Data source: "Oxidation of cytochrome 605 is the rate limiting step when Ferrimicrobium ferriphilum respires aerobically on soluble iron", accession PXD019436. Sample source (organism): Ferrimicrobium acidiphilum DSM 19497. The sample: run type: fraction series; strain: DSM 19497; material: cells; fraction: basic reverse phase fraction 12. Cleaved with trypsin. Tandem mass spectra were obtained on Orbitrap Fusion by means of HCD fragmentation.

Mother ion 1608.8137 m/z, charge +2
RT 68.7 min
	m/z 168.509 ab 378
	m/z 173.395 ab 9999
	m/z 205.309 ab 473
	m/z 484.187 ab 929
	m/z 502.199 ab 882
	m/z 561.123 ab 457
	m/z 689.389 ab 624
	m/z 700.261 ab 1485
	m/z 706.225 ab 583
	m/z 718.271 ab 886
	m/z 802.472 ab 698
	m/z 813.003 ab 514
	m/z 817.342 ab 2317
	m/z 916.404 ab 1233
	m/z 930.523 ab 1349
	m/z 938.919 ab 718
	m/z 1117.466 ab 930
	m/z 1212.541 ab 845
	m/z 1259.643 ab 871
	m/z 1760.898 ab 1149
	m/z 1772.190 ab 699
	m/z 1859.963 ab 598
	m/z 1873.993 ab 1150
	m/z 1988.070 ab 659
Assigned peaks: 689.389 [y7] | 802.472 [y8] | 930.523 [y10] | 1259.643 [y13] | 1760.898 [y18] | 1873.993 [y19] | 502.199 [b5] | 718.271 [b7] | 817.342 [b8] | 916.404 [b9] | 1117.466 [b11] | 484.187 [b5-H2O] | 700.261 [b7-H2O] | 1212.541 [b12-H2O]
Possible identities:
  C(pyrocam)SISASEVVNSIILSDSIVDDVGAIEGSVIGK (0.35)
Observed mass: 3215.613 Da